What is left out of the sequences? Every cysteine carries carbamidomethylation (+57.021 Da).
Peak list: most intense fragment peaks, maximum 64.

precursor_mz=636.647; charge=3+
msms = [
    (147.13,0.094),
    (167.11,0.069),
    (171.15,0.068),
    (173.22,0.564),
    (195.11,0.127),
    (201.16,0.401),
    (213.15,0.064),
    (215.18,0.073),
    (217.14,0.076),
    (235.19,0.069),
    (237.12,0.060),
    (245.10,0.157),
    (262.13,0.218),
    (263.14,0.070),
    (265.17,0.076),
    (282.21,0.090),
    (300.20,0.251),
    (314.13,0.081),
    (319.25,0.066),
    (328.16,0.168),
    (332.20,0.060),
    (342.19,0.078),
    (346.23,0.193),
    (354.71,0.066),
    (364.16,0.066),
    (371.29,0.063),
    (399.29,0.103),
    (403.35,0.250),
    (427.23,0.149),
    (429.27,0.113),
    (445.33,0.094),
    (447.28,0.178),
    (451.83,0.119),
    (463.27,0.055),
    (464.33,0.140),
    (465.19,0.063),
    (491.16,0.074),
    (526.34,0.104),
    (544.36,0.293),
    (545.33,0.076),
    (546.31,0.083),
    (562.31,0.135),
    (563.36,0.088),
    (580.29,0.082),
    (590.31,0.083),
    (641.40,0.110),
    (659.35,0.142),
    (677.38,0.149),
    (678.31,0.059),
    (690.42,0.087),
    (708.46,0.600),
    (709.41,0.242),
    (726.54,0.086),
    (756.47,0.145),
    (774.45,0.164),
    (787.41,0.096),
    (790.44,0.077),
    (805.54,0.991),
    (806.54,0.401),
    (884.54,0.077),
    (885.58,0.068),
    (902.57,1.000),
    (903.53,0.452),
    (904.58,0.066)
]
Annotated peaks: y1 147.13; y2 262.13; y4 464.33; y6 708.46; y7 805.54; y7++ 403.35; y8 902.57; y8++ 451.83; b2 201.16; b3 300.20; b4 399.29; y4-NH3 447.28; y6-H2O 690.42; y7-H2O 787.41; y8-H2O 884.54; b3-H2O 282.21; b7-H2O 726.54; b8-H2O++ 445.33; a2 173.22; y6 M+1 709.41; y7 M+1 806.54; y8 M+1 903.53
Interpretation: SLVVDETYVPPPFSDDK
Certainty: 99%
Other contenders: none close
Modifications: none
Molecular formula: C87H130N18O30
Explained intensity: 61%
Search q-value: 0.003
Precursor neutral mass: 1906.919 Da
Cleavage: one end was not made by the enzyme
Order not shown by the fragments: S1-L2, D5-V9, P12-F13, S14-D15

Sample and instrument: The digestion used trypsin. Fragmented using HCD. Expect fragment mass errors of up to 0.5 m/z.